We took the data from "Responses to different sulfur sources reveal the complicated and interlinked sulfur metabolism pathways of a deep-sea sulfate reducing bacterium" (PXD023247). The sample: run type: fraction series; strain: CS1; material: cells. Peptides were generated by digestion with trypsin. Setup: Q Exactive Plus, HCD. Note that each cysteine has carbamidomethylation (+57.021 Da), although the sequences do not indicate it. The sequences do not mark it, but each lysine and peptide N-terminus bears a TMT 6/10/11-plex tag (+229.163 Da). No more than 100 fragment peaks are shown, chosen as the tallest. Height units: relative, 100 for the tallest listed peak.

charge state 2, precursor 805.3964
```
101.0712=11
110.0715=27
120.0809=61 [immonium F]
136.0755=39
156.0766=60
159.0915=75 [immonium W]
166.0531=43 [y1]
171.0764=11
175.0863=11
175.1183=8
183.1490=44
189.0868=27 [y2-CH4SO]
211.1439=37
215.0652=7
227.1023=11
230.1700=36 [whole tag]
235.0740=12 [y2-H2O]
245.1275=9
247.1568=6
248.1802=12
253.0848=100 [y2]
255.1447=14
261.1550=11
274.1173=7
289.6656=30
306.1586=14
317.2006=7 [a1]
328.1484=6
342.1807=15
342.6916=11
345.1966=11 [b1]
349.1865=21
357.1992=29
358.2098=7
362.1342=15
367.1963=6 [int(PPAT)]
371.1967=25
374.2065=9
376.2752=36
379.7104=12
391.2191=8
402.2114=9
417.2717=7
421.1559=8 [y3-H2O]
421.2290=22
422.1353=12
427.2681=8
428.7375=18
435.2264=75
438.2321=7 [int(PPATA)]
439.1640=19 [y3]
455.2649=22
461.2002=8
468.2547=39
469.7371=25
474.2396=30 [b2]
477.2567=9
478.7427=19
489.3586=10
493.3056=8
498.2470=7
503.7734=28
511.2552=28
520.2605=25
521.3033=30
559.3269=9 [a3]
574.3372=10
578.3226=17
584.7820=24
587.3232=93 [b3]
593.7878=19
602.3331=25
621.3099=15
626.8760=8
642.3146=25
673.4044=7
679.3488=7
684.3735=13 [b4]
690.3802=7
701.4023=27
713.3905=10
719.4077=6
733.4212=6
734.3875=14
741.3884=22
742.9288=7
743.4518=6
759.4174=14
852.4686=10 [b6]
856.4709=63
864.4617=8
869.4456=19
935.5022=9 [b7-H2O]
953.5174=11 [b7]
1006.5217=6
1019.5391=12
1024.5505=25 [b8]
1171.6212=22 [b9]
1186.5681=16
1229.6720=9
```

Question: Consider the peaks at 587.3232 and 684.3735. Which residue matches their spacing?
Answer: Here the gap is 97.0503, a match for proline (P) with its residue mass of 97.0528.

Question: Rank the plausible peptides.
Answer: DELPPATAFWSM(ox) - 0.99

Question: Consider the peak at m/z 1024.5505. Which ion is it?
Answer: The ion b8 accounts for m/z 1024.5505: the first 8 residues (DELPPATA), charge 1+.

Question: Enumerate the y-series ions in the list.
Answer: y1, y2 and y3.

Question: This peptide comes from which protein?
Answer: DUF1214 domain-containing protein (E8L03_07225, A0ABX6NKZ0), residues 317 to 328; it is shared, with other genes numbering 1.

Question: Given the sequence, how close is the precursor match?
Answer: The m/z should be 805.3921 in theory, so the error is +5.3 ppm.